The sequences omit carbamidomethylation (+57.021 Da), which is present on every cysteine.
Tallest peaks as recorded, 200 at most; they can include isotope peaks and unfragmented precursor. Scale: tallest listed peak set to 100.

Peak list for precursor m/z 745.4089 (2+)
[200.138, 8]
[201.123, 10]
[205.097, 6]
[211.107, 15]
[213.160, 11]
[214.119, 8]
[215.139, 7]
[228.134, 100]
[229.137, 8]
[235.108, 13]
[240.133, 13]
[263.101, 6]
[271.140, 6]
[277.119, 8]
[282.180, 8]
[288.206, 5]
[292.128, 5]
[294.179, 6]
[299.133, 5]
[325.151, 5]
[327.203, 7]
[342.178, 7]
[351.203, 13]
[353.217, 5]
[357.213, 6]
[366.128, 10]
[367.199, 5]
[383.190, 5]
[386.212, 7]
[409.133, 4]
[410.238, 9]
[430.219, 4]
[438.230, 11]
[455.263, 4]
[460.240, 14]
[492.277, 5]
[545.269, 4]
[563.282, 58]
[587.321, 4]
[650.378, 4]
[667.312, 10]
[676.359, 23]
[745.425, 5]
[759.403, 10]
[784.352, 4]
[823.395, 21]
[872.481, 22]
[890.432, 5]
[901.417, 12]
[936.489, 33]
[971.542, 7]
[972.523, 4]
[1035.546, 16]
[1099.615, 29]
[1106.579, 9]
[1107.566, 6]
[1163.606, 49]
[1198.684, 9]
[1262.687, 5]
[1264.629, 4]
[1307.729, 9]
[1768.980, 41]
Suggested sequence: LNVGAVLM[Oxidation]LPDGFK
Confidence: secure
Error: +1.5 ppm | Cleavages seen: 10 of 13 | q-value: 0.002 | Protein: Cytochrome f (petA, P26293) | Residues the ladder does not order: L1-N2, P10-D11, F13-K14
Ions assigned: a2 at 200.138, int(GF) at 205.097, b2-NH3 at 211.107, int(VL) at 213.160, int(NV) at 214.119, b2 at 228.134, b2 M+1 at 229.137, int(NVG) at 271.140, y2 at 294.179, b3 at 327.203, int(NVGA) at 342.178, y3 at 351.203, b4-NH3 at 367.199, int(LPDG) at 383.190, b5-NH3 at 438.230, b5 at 455.263, y8-NH3²⁺ at 460.240, y5-H2O at 545.269, y5 at 563.282, b7-NH3 at 650.378, y6 at 676.359, y7-CH4SO at 759.403, y7 at 823.395, y8-CH4SO at 872.481, y8 at 936.489, y9 at 1035.546, y11-CH4SO at 1099.615, y10 at 1106.579, y11 at 1163.606, y12-CH4SO at 1198.684, y12 at 1262.687

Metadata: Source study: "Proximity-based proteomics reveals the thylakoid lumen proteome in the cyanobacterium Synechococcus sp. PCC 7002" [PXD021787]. Species in the dataset: Synechococcus sp. and Picosynechococcus sp. PCC 7002. In vivo biotin-phenol/H2O2 labelling, bead-beating lysis in RIPA buffer, streptavidin bead enrichment, on-bead trypsin digestion, STAGE-tip desalting; nanoLC on BEH C18 with a 160 min gradient, Q Exactive HF-X top-12 DDA; MaxQuant LFQ. Conditions of this sample: strain: PCC 7002; material: cells; medium: A+ medium, 37 °C, continuous light; treatment: biotin-phenol 2.5 mM 30 min then H2O2 10 mM 1 min (APEX2 labelling); extract: streptavidin enrichment of biotinylated proteins, on-bead trypsin digest. Proteolytic enzyme: trypsin. Spectra were acquired on Q Exactive HF-X. These are deconvoluted peaks, so an ion of higher charge, the precursor included, can appear at its 1+ m/z.